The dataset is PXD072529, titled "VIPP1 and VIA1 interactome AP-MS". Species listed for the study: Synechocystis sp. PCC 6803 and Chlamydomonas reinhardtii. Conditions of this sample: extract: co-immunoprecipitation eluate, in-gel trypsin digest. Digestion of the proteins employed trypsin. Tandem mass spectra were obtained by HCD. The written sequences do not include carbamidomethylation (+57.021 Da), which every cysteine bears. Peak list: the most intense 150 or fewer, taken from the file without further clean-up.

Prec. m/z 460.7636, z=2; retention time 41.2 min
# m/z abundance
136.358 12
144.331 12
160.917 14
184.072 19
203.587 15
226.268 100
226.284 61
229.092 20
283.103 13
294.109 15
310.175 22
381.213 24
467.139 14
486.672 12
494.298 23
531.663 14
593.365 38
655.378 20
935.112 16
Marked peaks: y2 (310.175); y3 (381.213); y4 (494.298); y5 (593.365); b2 (229.092)
Interpretation: NNVVIAYK, probability 0.99
PTMs: none; Calculated monoisotopic mass: 919.5127 Da; Error: -0.1 ppm; Intensity explained: 27%; Cleavages seen: 5 of 7; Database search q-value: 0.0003; Source protein: MPN domain-containing protein (CHLRE_01g016050v5, A0A2K3E5Q8); Residues: 1077-1084; Taxon: Chlamydomonas reinhardtii; Stretches of unproven order: Y7-K8